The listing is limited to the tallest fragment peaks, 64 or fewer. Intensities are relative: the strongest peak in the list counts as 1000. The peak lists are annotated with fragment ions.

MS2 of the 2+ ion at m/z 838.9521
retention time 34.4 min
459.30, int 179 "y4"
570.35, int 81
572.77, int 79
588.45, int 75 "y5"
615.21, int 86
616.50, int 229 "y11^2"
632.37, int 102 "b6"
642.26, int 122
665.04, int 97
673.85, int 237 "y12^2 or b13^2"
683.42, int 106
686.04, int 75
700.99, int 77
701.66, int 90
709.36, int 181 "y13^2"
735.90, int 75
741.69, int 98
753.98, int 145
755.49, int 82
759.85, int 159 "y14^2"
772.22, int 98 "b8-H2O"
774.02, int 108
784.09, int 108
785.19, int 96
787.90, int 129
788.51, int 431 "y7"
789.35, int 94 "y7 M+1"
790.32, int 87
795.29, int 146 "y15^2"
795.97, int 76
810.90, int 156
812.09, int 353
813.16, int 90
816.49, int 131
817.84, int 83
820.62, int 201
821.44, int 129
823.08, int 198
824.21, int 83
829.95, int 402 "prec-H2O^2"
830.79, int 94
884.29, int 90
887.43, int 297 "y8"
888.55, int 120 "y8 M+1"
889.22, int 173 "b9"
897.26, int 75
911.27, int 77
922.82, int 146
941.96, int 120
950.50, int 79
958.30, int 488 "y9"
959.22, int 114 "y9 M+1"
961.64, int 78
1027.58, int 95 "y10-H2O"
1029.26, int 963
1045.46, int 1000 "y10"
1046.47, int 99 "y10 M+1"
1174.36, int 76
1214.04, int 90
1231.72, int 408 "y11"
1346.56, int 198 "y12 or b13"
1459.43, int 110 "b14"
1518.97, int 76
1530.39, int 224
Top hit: SATADWSAVSLEKLAK
How sure: 99%
Monoisotopic mass: 1675.8781 Da; Error: +6.9 ppm; Share of listed intensity explained: 50%; Protein match: Iron chelatin ABC transporter, substrate binding protein (fhuD, F9USL7); Location: 230-245; Organism: Lactiplantibacillus plantarum; Order taken from the database: A4-D5, S10-L11, K13-L14, A15-K16

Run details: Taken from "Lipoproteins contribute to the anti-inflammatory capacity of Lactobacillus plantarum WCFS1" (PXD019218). The specimen is from Lactiplantibacillus plantarum WCFS1. Experimental condition: strain: WCFS1; material: culture supernatant proteins; medium: chemically defined medium; extract: TCA precipitation, SDS-PAGE gel slices; genotype: lgt deletion mutant; fraction: gel slice 5. Digestion of the proteins employed trypsin. Peptides were fragmented with CID and the spectra were recorded on LTQ Orbitrap. Fragment masses are of low resolution, good to about 0.5 m/z.